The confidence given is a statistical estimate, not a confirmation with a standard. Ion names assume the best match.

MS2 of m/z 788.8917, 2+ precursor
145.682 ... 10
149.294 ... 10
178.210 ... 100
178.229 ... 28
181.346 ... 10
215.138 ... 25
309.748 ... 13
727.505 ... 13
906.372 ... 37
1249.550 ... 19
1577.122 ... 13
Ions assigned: 215.138 [b2]; 906.372 [y8]; 1249.550 [y10]
Candidates, best first:
1. TLITK[+114.0429]GC[+57.0215]QAEADR 0.90
Theoretical neutral mass: 1575.7675 Da
Bonds covered: 3 of 12
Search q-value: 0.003
Source protein: RRP12-like protein (RRP12, Q5JTH9)
Precursor neutral mass: 1575.769 Da

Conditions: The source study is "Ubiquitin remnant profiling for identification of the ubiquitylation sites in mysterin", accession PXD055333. The analysed material came from Homo sapiens. The sample: strain: HEK293T; material: cells; genotype: mysterin RING finger mutant (H4014N) overexpression; extract: K-ε-GG ubiquitin remnant peptide enrichment. Protease for the digest: trypsin. The measurements used Orbitrap Fusion Lumos as the mass spectrometer and HCD for fragmentation.